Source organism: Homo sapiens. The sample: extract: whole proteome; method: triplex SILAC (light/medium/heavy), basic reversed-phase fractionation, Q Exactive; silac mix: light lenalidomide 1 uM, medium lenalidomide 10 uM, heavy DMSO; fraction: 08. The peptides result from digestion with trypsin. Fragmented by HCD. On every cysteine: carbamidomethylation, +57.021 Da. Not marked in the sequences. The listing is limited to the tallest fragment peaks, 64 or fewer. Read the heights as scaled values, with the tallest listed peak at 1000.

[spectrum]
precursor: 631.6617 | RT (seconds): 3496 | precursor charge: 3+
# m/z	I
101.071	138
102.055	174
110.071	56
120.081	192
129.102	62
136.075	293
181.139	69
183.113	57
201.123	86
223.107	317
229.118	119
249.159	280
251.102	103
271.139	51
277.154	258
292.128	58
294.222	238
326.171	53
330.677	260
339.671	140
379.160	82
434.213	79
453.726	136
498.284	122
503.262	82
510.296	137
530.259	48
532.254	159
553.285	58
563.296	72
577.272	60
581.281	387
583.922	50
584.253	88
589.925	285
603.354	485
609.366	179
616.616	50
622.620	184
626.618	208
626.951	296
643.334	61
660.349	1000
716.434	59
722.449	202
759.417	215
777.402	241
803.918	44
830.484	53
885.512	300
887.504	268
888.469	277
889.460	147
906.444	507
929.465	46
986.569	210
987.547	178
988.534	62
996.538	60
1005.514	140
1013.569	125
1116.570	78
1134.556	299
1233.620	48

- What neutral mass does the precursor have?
  The value is 1891.963 Da, the product of (m/z − 1.00728) and 3.

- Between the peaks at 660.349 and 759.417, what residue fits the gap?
  The peaks are 99.068 apart, matching valine (V) with residue mass 99.068.

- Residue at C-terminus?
  Lysine, written K.

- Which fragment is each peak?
  563.296 y4, 660.349 y5, 330.677 y5^2+, 759.417 y6, 1116.570 y9, 434.213 b3, 581.281 b4, 339.671 b5^2+, 777.402 b6, 906.444 b7, 453.726 b7^2+, 1005.514 b8, 503.262 b8^2+, 1134.556 b9, 1233.620 b10, 129.102 y1-18, 553.285 a4, 201.123 internal VE-28, 229.118 internal VE, 326.171 internal PVE, 102.055 Imm-E, 120.081 Imm-F, 136.075 Imm-Y

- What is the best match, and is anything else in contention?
  RYNFPVEVEVPMERK
Conf.: 99%
Alternative assignments: -

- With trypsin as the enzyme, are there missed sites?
  2 left uncut: after R1 and R14.

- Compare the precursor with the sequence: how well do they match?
  The calculated m/z equals 631.6611; accordingly, the error equals +1.0 ppm.

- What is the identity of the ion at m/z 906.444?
  m/z 906.444 is identified as b7, representing the first 7 residues (RYNFPVE), charge 1+.

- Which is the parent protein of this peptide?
  DNA-dependent protein kinase catalytic subunit (PRKDC, P78527), residues 1987 to 2001.